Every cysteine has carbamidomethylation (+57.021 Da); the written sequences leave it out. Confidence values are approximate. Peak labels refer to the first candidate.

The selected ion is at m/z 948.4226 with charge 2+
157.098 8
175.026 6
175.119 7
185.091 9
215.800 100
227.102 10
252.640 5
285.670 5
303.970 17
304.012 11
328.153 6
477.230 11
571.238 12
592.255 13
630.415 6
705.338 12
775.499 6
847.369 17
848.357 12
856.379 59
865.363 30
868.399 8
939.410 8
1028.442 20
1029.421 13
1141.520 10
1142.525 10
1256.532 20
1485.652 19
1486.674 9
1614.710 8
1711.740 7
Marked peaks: 477.230: y4; 592.255: y5 +D; 705.338: y6 +L; 865.363: y7 +C; 1028.442: y8 +Y; 1141.520: y9 +L; 1256.532: y10 +D; 1485.652: y12 +TQ; 1614.710: y13 +E; 1711.740: y14 +P; 856.379: y14^2+; 185.091: b2 +PS; 868.399: b8; 847.369: y7-H2O; 848.357: y7-NH3; 157.098: a2; 939.410: p-H2O^2+; 227.102: int(PE); 571.238: int(PETQD); 1142.525: y9 isotope
Top candidate: PSPETQDLYCLDENSK
ID confidence: near certain, 99%
Modifications: only the fixed ones
Molecular formula: C79H122N20O32S
Monoisotopic mass: 1894.8255 Da
Bond coverage: 10 of 15
Source protein: Tyrosine-protein kinase receptor (NTRK2, A0A3Q1LT44)
Residues: 167-182
Taxon: Bos taurus
Measured neutral mass: 1894.831 Da
Order not shown by the fragments: P1-S2, T5-Q6, E13-K16

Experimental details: The material is from Bos taurus. The sample: material: hypothalamic arcuate nucleus. Peptides were produced with trypsin as the protease. Run on Q Exactive HF, fragmented with HCD.